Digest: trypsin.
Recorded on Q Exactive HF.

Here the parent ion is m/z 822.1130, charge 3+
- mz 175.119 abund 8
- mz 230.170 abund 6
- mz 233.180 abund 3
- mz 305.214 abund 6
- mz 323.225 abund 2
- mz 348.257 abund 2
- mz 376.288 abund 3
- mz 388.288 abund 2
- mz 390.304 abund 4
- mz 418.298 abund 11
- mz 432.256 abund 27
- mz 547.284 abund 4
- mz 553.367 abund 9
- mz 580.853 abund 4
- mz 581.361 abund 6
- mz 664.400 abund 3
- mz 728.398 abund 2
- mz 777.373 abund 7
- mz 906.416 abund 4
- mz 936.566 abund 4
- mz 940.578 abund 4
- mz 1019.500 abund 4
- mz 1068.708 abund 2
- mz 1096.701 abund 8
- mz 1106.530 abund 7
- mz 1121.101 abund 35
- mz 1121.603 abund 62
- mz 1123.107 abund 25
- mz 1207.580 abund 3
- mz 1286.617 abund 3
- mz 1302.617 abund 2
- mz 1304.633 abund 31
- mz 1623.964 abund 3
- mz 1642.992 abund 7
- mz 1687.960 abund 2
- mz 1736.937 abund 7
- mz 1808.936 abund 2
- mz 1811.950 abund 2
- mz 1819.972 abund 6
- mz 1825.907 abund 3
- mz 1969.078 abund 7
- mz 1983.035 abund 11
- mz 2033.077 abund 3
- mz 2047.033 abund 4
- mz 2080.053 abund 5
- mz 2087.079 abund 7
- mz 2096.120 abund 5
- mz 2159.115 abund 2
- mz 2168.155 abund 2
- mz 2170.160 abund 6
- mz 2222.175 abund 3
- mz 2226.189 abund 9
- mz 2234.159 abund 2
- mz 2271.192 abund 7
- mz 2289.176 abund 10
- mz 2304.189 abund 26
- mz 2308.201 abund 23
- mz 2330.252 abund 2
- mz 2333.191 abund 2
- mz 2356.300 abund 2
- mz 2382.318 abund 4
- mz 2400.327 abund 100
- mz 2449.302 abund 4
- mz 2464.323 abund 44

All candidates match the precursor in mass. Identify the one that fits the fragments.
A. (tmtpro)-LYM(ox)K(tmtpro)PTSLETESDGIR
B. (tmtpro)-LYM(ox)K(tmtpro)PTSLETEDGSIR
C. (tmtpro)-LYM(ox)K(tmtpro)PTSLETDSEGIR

B; (tmtpro)-LYM(ox)K(tmtpro)PTSLETEDGSIR. Matched b and y ions per candidate: 15 for A, 17 for B and 14 for C.

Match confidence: 0.99
Fragment assignments: 2464.323 [precursor], 1304.633 [y_12], 432.256 [y_4], 418.298 [b_1], 1983.035 [y_15-CH4SO], 553.367 [a_2], 175.119 [y_1], 1096.701 [b_4-CH4SO], 1736.937 [y_13], 1969.078 [b_12-CH4SO], 1106.530 [y_10], 777.373 [y_7], 581.361 [b_2], 305.214 [whole tag], 1819.972 [y_14-CH4SO], 547.284 [y_5], 1019.500 [y_9], 906.416 [y_8], 390.304 [a_1], 2047.033 [y_15], 580.853 [b_4++], 1623.964 [b_9-CH4SO], 2033.077 [b_12], 664.400 [b_3-CH4SO], 1286.617 [y_12-H2O], 1207.580 [y_11], 2159.115 [b_14-H2O], 1687.960 [b_9], 728.398 [b_3]